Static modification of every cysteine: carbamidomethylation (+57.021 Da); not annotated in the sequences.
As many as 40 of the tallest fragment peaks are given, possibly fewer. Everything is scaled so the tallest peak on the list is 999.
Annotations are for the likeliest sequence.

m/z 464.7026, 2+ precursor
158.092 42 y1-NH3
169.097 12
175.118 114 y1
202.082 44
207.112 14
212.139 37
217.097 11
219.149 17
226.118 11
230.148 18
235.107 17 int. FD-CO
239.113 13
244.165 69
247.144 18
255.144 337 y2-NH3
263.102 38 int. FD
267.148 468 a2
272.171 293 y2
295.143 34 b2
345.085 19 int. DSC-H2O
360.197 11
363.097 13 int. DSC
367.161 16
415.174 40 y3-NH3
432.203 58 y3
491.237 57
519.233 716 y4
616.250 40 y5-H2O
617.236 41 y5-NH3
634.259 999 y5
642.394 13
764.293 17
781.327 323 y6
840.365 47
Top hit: FFDSCPR
Match confidence: 0.99
Also possible: -
Precursor error: -0.3 ppm
Explained intensity: 89%
Cleavages seen: 6 of 6
Measured neutral mass: 927.391 Da
Order taken from the database: none

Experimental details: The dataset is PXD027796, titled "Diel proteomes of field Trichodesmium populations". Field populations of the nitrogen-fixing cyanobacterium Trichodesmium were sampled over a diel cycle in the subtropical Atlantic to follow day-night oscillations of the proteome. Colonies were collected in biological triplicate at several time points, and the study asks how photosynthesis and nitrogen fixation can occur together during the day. Sample details: organism: Trichodesmium; material: colonies of mixed morphology; setting: open ocean surface, subtropical Atlantic; extract: SDS protein extract, tryptic digest. Digestion was done with trypsin. Instrument = Q Exactive HF.